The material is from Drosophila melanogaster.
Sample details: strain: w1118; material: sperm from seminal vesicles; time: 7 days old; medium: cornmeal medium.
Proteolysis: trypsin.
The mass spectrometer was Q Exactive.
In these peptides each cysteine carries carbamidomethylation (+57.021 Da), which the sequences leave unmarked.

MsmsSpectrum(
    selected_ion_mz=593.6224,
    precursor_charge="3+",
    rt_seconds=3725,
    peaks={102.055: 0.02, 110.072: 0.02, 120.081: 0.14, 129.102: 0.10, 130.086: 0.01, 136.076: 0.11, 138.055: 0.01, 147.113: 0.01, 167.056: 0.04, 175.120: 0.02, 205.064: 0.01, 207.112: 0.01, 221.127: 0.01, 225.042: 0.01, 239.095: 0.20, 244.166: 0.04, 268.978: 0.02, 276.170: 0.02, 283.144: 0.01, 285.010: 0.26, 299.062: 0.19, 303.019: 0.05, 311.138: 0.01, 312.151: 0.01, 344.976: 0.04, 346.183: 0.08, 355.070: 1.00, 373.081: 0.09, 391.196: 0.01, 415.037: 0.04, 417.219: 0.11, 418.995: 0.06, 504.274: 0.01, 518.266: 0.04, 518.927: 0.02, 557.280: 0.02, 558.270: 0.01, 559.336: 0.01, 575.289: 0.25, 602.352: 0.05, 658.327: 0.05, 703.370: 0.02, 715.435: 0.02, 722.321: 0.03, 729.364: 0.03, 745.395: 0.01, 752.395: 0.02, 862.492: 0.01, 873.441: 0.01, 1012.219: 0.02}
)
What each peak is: y1 = 175.120 | y4 = 346.183 | y5 = 417.219 | y6 = 518.266 | y7 = 575.289 | y8 = 722.321 | b2 = 276.170 | b3 = 391.196 | b4 = 504.274 | b6 = 752.395 | y7-H2O = 557.280 | y8-CH4SO = 658.327 | y9-CH4SO = 729.364 | imm. F = 120.081 | imm. Y = 136.076
Leading candidate: FKDLTFYAAM[+15.9949]GTAGGGR (very strong, 99%)
Modified residues: oxidation on M10; Chemical formula: C79H119N21O24S; Monoisotopic mass: 1777.8458 Da; Bond coverage: 10 of 16; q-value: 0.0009; Neutral mass: 1777.845 Da; Order not shown by the fragments: F1-K2, T5-F6, Y7-A9